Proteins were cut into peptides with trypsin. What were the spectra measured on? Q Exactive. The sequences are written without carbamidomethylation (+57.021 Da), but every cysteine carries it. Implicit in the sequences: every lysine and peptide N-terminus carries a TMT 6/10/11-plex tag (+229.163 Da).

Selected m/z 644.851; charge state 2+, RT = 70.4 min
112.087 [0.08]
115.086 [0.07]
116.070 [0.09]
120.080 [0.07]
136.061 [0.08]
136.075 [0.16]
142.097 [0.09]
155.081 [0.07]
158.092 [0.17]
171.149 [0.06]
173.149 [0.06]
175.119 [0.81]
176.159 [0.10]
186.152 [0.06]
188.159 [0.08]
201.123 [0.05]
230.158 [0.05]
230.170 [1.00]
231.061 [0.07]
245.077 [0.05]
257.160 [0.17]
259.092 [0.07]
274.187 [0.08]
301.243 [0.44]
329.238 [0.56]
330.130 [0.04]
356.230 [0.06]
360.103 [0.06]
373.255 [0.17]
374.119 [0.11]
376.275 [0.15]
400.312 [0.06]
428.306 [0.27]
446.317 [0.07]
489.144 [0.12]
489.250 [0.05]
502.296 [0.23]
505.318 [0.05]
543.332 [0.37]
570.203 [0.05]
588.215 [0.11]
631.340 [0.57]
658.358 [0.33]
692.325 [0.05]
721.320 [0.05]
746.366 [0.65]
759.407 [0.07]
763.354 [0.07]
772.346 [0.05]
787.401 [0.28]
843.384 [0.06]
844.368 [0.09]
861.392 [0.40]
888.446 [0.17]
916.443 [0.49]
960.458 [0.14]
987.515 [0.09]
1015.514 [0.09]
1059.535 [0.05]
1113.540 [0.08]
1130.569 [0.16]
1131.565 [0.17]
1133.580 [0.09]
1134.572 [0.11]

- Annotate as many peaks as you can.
  175.119 y1 +R | 274.187 y2 +V | 373.255 y3 +V | 502.296 y4 +E | 631.340 y5 +E | 746.366 y6 +D | 861.392 y7 +N(deam) | 960.458 y8 +V | 329.238 b1 +V | 428.306 b2 +V | 543.332 b3 +N(deam) | 658.358 b4 +D | 787.401 b5 +E | 916.443 b6 +E | 1015.514 b7 +V | 158.092 y1-NH3 | 257.160 y2-NH3 | 356.230 y3-NH3 | 843.384 y7-H2O | 844.368 y7-NH3 | 301.243 a1 | 400.312 a2 | 759.407 a5 | 888.446 a6 | 987.515 a7 | 231.061 N(deam)D internal | 245.077 DE internal | 259.092 EE internal | 330.130 VN(deam)D internal | 360.103 N(deam)DE internal | 374.119 DEE internal | 489.144 N(deam)DEE internal | 112.087 imm(R-NH3) | 230.170 tag ion

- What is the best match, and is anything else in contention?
  VVN(deam)DEEVVR
How sure: very strong